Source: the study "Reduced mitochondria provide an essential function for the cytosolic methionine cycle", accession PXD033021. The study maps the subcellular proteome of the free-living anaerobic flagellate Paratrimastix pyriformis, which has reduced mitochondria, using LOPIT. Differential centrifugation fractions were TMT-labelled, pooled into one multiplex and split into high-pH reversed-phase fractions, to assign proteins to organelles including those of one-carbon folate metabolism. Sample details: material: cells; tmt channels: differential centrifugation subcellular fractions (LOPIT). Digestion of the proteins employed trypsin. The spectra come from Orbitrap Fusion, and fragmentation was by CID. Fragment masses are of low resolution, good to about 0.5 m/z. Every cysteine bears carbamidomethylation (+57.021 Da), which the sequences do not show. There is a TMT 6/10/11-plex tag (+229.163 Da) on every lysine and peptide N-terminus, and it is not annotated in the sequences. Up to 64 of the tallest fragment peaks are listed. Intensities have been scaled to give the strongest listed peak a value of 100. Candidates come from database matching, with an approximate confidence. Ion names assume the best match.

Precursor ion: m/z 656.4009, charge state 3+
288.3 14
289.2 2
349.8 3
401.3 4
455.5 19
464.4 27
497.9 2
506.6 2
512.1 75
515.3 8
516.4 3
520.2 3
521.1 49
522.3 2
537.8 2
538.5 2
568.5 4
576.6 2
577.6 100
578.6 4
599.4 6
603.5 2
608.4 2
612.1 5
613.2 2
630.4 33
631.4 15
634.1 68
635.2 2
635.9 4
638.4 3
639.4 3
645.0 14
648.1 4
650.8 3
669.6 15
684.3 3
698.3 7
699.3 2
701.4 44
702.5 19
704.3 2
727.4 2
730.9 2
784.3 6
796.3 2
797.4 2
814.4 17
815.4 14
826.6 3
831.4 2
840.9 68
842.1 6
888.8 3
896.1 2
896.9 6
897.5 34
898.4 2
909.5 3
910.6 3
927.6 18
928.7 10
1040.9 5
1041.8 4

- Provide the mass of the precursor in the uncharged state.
  1966.181 Da [(m/z − 1.00728) × 3].

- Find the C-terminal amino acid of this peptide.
  Arginine (R).

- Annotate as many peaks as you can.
  288.3 = y2; 401.3 = y3; 515.3 = y4; 630.4 = y5; 701.4 = y6; 814.4 = y7; 464.4 = y8 2+; 599.4 = b4; 698.3 = b5; 826.6 = b6; 577.6 = b9 2+; 634.1 = b10 2+; 669.6 = b11 2+; 840.9 = b14 2+; 512.1 = b8-H2O 2+ or y9-H2O 2+; 521.1 = y9 2+ or b8 2+; 927.6 = y8 or b7; 516.4 = y4 isotope; 631.4 = y5 isotope; 699.3 = b5 isotope; 702.5 = y6 isotope

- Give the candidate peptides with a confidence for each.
  QLGAVQTLLLADNLLR
Confidence: 99%

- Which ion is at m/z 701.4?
  It is y6 at m/z 701.4: the last 6 residues (ADNLLR), charge 1+.

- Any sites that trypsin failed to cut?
  None were missed.

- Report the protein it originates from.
  peptidylprolyl isomerase (PAPYR_5019, A0ABQ8UNS6), residues 309 to 324.

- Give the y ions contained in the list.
  y2, y3, y4, y5, y6, y7 and y8.